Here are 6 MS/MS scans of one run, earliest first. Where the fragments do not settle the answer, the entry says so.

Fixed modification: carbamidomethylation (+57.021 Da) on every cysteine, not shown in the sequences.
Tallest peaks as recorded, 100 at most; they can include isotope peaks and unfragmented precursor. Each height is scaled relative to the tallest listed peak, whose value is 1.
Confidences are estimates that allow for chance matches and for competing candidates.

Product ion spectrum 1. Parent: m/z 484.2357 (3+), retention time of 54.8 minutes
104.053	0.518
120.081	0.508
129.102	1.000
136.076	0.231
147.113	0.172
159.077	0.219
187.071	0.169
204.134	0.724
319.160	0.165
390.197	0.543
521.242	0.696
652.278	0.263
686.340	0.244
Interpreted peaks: imm(M) (104.053) | y1-18 (129.102) | y1 (147.113) | a2 (159.077) | b2 (187.071) | y2 (204.134) | y3 (319.160) | y4 (390.197) | y5 (521.242) | y6 (652.278) | b6 (686.340)
First choice: DAEKLEIMMAN(+0.98)GK
ID confidence: 0.99
Could also be: none

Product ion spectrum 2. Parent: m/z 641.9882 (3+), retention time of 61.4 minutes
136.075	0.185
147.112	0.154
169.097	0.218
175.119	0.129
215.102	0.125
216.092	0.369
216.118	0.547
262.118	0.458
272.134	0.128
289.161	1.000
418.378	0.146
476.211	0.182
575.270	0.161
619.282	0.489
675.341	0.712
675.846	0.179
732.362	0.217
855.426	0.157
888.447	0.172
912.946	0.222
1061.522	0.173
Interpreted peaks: y1 (175.119) | b2 (215.102) | int(FN) (262.118) | y2-17 (272.134) | y2 (289.161) | b4 (476.211) | b5 (575.270) | y5 (619.282) | y12(2+) (675.341) | y12(2+) isotope (675.846) | y6 (732.362) | y15(2+) (855.426) | y8 (888.447) | y16(2+) (912.946)
First choice: VDFNVPVKDGVITNDNR with a sodium ion in place of a proton (+21.982 Da); the site is not settled
ID confidence: 0.90
Could also be: none

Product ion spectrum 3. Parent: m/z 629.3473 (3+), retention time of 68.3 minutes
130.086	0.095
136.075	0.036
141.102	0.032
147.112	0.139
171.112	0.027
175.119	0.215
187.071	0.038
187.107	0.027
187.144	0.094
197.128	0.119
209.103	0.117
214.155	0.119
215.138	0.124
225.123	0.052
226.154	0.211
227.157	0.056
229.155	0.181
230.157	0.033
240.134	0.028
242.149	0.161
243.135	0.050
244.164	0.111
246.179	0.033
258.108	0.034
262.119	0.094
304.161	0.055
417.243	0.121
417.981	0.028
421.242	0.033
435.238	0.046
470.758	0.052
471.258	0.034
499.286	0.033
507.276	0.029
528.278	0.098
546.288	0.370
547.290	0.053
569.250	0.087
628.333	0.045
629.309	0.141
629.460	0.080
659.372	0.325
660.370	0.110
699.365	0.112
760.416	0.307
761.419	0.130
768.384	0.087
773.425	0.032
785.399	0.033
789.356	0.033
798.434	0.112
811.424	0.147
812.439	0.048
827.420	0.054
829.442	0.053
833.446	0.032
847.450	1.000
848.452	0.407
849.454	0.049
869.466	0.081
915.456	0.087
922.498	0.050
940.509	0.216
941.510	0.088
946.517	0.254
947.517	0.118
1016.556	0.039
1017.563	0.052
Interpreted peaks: int(AV) (171.112) | y1 (175.119) | int(AD) (187.071) | int(VS) (187.107) | int(TI-28) (187.144) | int(TI-18) (197.128) | a2 (214.155) | int(TI) (215.138) | b2-17 (225.123) | b2 (242.149) | int(EL) (243.135) | int(ADA) (258.108) | y2 (304.161) | y3 (417.243) | b8(2+) (435.238) | b9(2+) (470.758) | b9(2+) isotope (471.258) | b4 (499.286) | y4-18 (528.278) | y4 (546.288) | y4 isotope (547.290) | y5 (659.372) | y5 isotope (660.370) | y6 (760.416) | y6 isotope (761.419) | b7 (798.434) | y7-18 (829.442) | y7 (847.450) | y7 isotope (848.452) | y7 2nd isotope (849.454) | b8 (869.466) | b9-18 (922.498) | b9 (940.509) | b9 isotope (941.510) | y8 (946.517) | y8 isotope (947.517) | y9 (1017.563)
First choice: IQKELADAAVSTIEIER
ID confidence: 0.99
Could also be: none

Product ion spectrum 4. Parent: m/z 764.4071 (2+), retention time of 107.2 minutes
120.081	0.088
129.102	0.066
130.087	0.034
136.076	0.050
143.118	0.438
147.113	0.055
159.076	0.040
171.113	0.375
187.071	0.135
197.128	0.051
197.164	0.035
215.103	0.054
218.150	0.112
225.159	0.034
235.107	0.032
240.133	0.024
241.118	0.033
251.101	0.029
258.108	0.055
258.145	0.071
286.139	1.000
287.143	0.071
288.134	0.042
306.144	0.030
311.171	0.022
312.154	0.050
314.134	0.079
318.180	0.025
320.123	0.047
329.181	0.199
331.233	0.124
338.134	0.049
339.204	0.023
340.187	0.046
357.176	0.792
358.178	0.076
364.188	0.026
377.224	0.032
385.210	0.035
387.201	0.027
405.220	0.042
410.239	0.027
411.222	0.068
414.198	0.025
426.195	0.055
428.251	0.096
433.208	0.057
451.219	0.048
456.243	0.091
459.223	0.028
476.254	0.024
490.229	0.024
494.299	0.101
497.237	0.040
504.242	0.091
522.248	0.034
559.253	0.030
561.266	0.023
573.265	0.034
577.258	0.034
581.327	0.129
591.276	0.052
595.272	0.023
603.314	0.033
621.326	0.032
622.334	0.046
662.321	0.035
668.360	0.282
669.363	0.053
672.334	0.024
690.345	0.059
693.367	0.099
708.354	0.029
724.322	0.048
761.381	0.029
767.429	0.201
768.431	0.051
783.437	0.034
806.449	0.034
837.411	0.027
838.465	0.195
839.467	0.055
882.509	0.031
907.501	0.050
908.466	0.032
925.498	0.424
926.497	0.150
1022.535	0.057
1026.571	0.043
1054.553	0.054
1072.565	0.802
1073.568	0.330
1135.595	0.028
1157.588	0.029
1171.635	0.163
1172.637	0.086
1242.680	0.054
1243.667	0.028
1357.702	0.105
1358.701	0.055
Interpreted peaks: imm(F) (120.081) | y1-18 (129.102) | y1-17 (130.087) | imm(Y) (136.076) | a2 (143.118) | y1 (147.113) | int(SA) (159.076) | b2 (171.113) | int(DA) (187.071) | int(VD) (215.103) | y2 (218.150) | int(FS) (235.107) | int(SY) (251.101) | a3 (258.145) | b3 (286.139) | b3 isotope (287.143) | int(FSA-18) (288.134) | int(FSA) (306.144) | int(AVF) (318.180) | int(SSY-18) (320.123) | a4 (329.181) | y3 (331.233) | int(SSY) (338.134) | b4 (357.176) | b4 isotope (358.178) | int(SYL) (364.188) | int(VDAV) (385.210) | y8-17(2+) (411.222) | a5 (428.251) | int(DAVF) (433.208) | int(SSYL) (451.219) | b5 (456.243) | y4 (494.299) | y5 (581.327) | b6 (603.314) | y6 (668.360) | y6 isotope (669.363) | b7-18 (672.334) | b7 (690.345) | b8 (761.381) | y7 (767.429) | y7 isotope (768.431) | y8 (838.465) | y8 isotope (839.467) | y9-17 (908.466) | y9 (925.498) | y9 isotope (926.497) | y10-18 (1054.553) | y10 (1072.565) | y10 isotope (1073.568) | y11 (1171.635) | y11 isotope (1172.637) | y12 (1242.680) | y13 (1357.702) | y13 isotope (1358.701)
First choice: AVDAVFSAVSSYLAK
ID confidence: 0.99
Could also be: none

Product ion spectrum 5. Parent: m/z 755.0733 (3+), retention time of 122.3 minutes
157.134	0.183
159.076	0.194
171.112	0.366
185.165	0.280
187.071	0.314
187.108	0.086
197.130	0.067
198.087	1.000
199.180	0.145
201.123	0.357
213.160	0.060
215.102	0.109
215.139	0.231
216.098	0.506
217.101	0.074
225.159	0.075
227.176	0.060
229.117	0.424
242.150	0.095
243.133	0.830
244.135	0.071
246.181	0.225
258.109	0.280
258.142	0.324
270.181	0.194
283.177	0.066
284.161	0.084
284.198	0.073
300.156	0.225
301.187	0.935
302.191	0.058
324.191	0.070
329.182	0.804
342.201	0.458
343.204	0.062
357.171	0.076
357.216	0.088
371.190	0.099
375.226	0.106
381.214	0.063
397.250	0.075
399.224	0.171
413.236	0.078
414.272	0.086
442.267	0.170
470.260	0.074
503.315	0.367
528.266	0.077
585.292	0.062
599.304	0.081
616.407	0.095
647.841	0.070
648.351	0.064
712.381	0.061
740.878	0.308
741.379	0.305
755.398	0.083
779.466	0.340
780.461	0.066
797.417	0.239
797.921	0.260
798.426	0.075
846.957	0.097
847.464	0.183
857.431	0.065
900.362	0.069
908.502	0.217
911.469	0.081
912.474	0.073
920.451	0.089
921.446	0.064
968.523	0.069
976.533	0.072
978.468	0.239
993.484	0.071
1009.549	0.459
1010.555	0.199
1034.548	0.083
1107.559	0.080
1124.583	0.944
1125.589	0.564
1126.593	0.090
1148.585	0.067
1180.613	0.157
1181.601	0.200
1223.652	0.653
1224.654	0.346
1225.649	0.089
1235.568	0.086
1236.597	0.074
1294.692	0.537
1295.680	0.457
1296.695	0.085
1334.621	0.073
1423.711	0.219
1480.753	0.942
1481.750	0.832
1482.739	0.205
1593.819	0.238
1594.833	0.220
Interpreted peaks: -
First choice: unassigned

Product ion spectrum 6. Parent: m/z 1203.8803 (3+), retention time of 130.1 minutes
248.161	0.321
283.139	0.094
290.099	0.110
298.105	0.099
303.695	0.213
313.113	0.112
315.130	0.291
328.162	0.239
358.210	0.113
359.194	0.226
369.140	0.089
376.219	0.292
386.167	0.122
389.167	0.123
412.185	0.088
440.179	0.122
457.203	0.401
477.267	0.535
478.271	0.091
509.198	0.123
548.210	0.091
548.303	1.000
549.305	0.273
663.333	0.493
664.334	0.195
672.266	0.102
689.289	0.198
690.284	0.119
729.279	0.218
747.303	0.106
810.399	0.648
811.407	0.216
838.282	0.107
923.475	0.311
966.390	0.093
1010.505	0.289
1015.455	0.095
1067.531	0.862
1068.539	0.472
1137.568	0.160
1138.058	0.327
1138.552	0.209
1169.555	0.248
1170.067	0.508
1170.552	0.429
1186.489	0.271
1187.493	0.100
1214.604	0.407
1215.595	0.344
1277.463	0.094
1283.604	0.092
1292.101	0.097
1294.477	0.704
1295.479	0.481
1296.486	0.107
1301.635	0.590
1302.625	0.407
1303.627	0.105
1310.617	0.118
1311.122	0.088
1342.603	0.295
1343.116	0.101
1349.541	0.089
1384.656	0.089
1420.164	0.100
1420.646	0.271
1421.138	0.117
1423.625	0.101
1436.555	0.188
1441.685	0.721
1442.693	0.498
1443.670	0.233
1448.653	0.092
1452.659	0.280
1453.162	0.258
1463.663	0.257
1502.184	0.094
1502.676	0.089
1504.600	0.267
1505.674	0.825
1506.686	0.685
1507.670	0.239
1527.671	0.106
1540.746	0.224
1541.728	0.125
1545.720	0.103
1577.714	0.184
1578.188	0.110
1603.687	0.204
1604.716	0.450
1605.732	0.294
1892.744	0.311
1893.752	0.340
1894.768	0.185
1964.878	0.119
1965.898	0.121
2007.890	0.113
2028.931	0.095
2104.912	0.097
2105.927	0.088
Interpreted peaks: y2 (248.161) | int(SSD) (290.099) | int(ANE) (315.130) | b4 (328.162) | y3-18 (358.210) | y3-17 (359.194) | y3 (376.219) | int(AANE) (386.167) | int(VSSD) (389.167) | b5-17 (440.179) | b5 (457.203) | y4 (477.267) | y4 isotope (478.271) | y5 (548.303) | y5 isotope (549.305) | y6 (663.333) | y6 isotope (664.334) | b7-18 (689.289) | b8-17 (747.303) | y7 (810.399) | y7 isotope (811.407) | y8 (923.475) | y9 (1010.505) | y10 (1067.531) | y10 isotope (1068.539) | y11 (1214.604) | b12-17 (1277.463) | y12-18 (1283.604) | b12 (1294.477) | b12 isotope (1295.479) | b12 2nd isotope (1296.486) | y12 (1301.635) | y14-64 (1441.685) | y14-64 isotope (1442.693) | y27-17(2+) (1443.670) | y13 (1448.653) | b14 (1504.600) | y14 (1505.674) | y14 isotope (1506.686) | b15 (1603.687) | b18 (1892.744) | b18 isotope (1893.752) | b18 2nd isotope (1894.768) | b20 (2104.912) | b20 isotope (2105.927)
First choice: AAANESYGYTEDPIVSSDIVGM(+15.99)SFGSLFDATQTK with a sodium ion in place of a proton (+21.982 Da) (unlocalised)
ID confidence: 0.90
Could also be: none

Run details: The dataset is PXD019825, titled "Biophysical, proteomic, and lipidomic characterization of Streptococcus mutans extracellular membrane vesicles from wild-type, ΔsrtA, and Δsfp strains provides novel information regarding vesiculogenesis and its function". Organism(s): Streptococcus mutans serotype C. Streptococcus mutans wild type and deletion mutants of sortase A and the 4'-phosphopantetheinyl transferase Sfp were compared. These runs are the proteomes of cytoplasmic membrane preparations from each strain. The design tests how the gene deletions change the membrane proteome. Recorded for this sample: material: cytoplasmic membrane; medium: Terleckyj defined medium; genotype: sfp deletion. Cleavage enzyme: trypsin. Which instrument? Q Exactive HF.